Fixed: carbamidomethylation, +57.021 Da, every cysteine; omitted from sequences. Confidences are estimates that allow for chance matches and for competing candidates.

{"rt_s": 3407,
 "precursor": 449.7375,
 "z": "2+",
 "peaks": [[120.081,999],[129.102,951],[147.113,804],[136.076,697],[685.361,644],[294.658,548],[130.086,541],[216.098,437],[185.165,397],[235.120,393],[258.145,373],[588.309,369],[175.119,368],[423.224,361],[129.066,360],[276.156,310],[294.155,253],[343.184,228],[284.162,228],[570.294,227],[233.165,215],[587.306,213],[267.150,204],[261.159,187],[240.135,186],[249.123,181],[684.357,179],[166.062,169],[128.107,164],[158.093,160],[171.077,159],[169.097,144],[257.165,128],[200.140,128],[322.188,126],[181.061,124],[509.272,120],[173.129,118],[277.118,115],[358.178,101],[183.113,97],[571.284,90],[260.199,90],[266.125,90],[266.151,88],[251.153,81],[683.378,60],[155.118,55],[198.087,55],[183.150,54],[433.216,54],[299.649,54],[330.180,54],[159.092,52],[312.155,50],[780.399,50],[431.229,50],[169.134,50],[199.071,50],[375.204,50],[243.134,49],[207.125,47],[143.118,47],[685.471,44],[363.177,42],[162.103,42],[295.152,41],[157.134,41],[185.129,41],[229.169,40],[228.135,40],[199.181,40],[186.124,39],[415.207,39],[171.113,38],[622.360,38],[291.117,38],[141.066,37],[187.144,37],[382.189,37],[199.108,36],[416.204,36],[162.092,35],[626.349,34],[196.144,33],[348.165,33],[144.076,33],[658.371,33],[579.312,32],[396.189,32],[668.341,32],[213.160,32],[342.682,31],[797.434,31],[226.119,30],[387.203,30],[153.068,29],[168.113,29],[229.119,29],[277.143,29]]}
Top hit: TNLFFEK (high)
PTMs: none
Protein: CarB family protein (TDE_2209, Q73KK9)
Protein's organism: Treponema denticola
Observed mass: 897.460 Da
Order not fixed by the main ion series: T1-N2
Ions assigned: y1 +K = 147.113, y2 +E = 276.156, y3 +F = 423.224, y4 +F = 570.294, y5 +L = 683.378, b2 +TN = 216.098, y1-H2O = 129.102, y1-NH3 = 130.086, y2-H2O = 258.145, y6-NH3 = 780.399, b2-H2O = 198.087, b2-NH3 = 199.071, b3-NH3 = 312.155, int. NLF = 375.204, F immonium = 120.081

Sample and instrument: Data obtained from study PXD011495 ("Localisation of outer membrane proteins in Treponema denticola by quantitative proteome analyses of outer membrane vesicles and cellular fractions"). The sample originates from Treponema denticola ATCC 35405. Label-free proteomics of Treponema denticola outer membrane vesicles and cellular fractions to localise outer membrane proteins and lipoproteins. Whole cell samples are compared with other fractions across replicates. Cleaved with trypsin. Recorded with HCD fragmentation (instrument: Q Exactive).